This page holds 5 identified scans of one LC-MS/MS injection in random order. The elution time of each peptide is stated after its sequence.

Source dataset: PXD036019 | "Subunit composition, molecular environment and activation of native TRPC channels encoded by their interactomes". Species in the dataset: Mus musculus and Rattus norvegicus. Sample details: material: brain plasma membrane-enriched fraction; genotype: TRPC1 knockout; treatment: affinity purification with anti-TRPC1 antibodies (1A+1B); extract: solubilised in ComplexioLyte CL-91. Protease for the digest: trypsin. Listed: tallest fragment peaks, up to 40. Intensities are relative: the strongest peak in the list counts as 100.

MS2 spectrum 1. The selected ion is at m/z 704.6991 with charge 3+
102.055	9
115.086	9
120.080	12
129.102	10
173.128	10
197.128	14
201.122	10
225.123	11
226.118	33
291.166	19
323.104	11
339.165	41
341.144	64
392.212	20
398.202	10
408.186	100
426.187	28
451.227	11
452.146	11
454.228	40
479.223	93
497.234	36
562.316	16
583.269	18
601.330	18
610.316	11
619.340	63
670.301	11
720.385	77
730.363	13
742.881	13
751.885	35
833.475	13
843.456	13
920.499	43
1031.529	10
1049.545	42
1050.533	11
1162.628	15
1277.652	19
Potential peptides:
1) [Gln->pyro-Glu]-QLNSALPQDIESLTGGLTGSK (confidence 0.99)
Fragment assignments:
ion	m/z
y3 +GSK	291.166
y4 +T	392.212
y6 +GL	562.316
y7 +G	619.340
y8 +T	720.385
y9 +L	833.475
y10 +S	920.499
y11 +E	1049.545
y12 +I	1162.628
y13 +D	1277.652
y15 2+ +PQ	751.885
b2 +[Gln->pyro-Glu]-QL	225.123
b3 +N	339.165
b5 +SA	497.234
b6 +L	610.316
y1-H2O	129.102
y7-H2O	601.330
y11-H2O	1031.529
y15-H2O 2+	742.881
b4-H2O	408.186
b5-H2O	479.223
a2	197.128
int. SL-CO	173.128
int. SL	201.122
int. PQ	226.118
int. PQD	341.144
int. LPQD	454.228
int. PQDIE	583.269
int. PQDIES	670.301
immonium E	102.055
y11 isotope	1050.533
RT (min): 78.4

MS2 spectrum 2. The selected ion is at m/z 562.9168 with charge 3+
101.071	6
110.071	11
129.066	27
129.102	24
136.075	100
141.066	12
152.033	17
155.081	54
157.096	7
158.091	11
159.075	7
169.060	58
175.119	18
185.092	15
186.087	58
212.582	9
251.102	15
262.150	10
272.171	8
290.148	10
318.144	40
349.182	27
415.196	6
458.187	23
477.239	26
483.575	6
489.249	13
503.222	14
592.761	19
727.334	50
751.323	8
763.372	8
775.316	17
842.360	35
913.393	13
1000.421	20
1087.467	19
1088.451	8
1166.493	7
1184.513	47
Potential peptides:
1) GQPGYPSSADYSQSSR (confidence 0.99)
Fragment assignments:
ion	m/z
y1 +R	175.119
y2 +S	262.150
y3 +S	349.182
y4 +Q	477.239
y6 +YS	727.334
y7 +D	842.360
y8 +A	913.393
y9 +S	1000.421
y10 +S	1087.467
y11 +P	1184.513
y11 2+	592.761
y14 2+ +PGY	751.323
b2 +GQ	186.087
b5 +PGY	503.222
y11-H2O	1166.493
b2-NH3	169.060
a2	158.091
int. SA-H2O	141.066
int. PG	155.081
int. PS-CO	157.096
int. SA	159.075
int. PS	185.092
int. YS	251.102
int. PGY	318.144
int. PGYP	415.196
int. PSSAD	458.187
immonium Q	101.071
immonium Y	136.075
RT (min): 34.2

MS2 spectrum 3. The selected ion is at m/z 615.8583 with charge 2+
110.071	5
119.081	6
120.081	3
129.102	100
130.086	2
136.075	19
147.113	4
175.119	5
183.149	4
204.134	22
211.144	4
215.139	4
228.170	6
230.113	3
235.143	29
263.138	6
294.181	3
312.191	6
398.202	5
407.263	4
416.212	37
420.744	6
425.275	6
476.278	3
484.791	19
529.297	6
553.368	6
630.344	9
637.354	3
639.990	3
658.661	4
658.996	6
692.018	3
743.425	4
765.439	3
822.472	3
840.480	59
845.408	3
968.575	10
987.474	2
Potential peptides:
1) YVKPITLPDGK (confidence 0.99)
Fragment assignments:
ion	m/z
y1 +K	147.113
y2 +G	204.134
y4 +PD	416.212
y5 +L	529.297
y6 +T	630.344
y7 +I	743.425
y8 +P	840.480
y8 2+	420.744
y9 +K	968.575
y9 2+	484.791
b2 +YV	263.138
y1-H2O	129.102
y1-NH3	130.086
y4-H2O	398.202
y8-H2O	822.472
y9-NH3 2+	476.278
a2	235.143
int. PI-CO	183.149
int. PI	211.144
int. IT	215.139
int. VK	228.170
int. PIT-H2O	294.181
int. PIT	312.191
int. PITL	425.275
int. PITLPD	637.354
immonium Y	136.075
RT (min): 42.1

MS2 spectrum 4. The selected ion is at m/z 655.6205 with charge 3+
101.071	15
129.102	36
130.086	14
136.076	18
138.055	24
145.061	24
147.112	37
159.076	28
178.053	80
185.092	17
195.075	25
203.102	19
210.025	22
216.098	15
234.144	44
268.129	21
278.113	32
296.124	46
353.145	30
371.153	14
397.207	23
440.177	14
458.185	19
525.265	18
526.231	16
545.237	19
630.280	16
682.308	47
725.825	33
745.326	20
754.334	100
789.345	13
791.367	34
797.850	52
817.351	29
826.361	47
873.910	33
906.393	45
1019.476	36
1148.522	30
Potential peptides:
1) [Gln->pyro-Glu]-QTTGSGSSQELDHEQYSK (confidence 0.99)
Fragment assignments:
ion	m/z
y1 +K	147.112
y2 +S	234.144
y3 +Y	397.207
y4 +Q	525.265
y6 +HE	791.367
y7 +D	906.393
y8 +L	1019.476
y9 +E	1148.522
y11 2+ +SQ	682.308
y12 2+ +S	725.825
y13 2+ +G	754.334
y14 2+ +S	797.850
y15 2+ +G	826.361
b4	371.153
b5 +S	458.185
y1-H2O	129.102
y1-NH3	130.086
y10-NH3 2+	630.280
y13-H2O 2+	745.326
y14-NH3 2+	789.345
b2-H2O	195.075
b3-H2O	296.124
b4-H2O	353.145
b5-H2O	440.177
a2	185.092
int. GS	145.061
int. TG	159.076
int. TT	203.102
int. SQ	216.098
immonium Q	101.071
immonium Y	136.076
RT (min): 33.1

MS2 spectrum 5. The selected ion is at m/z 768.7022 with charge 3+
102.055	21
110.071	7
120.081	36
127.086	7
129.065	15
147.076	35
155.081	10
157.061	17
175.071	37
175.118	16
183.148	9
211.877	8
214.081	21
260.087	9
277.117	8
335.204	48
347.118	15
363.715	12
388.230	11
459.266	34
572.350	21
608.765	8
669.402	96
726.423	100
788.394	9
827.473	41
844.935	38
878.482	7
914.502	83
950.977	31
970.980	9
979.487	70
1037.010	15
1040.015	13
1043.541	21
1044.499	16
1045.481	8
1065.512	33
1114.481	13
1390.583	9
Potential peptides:
1) SSGDGPDLRDNFESTGPLANVR (confidence 0.99)
Fragment assignments:
ion	m/z
y1 +R	175.118
y3 +NV	388.230
y4 +A	459.266
y5 +L	572.350
y6 +P	669.402
y6 2+	335.204
y7 +G	726.423
y7 2+	363.715
y8 +T	827.473
y9 +S	914.502
y10 +E	1043.541
y14 2+	788.394
y15 2+ +L	844.935
y17 2+ +PD	950.977
y18 2+ +G	979.487
y19 2+ +D	1037.010
b2 +SS	175.071
b4 +GD	347.118
b11	1114.481
b13 +FE	1390.583
y18-NH3 2+	970.980
b2-H2O	157.061
b3-H2O	214.081
a2	147.076
int. GP-CO	127.086
int. GP	155.081
int. SGD	260.087
int. FE	277.117
immonium E	102.055
immonium F	120.081
RT (min): 56.8